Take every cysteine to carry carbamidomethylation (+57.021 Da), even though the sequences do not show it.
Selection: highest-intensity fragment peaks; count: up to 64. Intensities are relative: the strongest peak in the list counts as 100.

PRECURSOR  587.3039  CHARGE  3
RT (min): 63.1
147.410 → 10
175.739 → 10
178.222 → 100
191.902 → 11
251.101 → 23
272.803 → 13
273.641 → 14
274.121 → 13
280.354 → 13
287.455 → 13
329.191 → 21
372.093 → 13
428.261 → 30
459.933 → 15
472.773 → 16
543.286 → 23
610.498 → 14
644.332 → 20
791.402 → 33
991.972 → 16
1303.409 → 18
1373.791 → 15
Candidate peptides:
- TNNNLADLIFTDVPGR [probable, 90%]
Mass error: -0.1 ppm; Share of listed intensity explained: 28%; Cleavages seen: 5 of 15; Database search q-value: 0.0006; From protein: CRP-like cAMP-activated global transcriptional regulator (MSMEI_6029, I7GFH6); Residues: 134-149; Organism: Mycolicibacterium smegmatis; Measured neutral mass: 1758.890 Da; Order not shown by the fragments: T1-I9, P14-R16
Assigned peaks: 329.19 -> y3, 428.26 -> y4, 543.29 -> y5, 644.33 -> y6, 791.40 -> y7

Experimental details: Taxonomy: Mycolicibacterium smegmatis. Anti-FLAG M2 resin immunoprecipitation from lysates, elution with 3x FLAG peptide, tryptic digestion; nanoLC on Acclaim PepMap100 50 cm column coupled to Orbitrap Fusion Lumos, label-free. Experimental condition: material: cells; genotype: CarD-FLAG; treatment: anhydrotetracycline induction; dose: 1 ng/mL anhydrotetracycline; time: exponential phase (6 h); medium: Middlebrook 7H9 with 0.2% glycerol and 0.05% Tween 80; extract: anti-FLAG immunoprecipitation eluate. The digesting enzyme was trypsin. Instrument and fragmentation method: Orbitrap Fusion Lumos, HCD.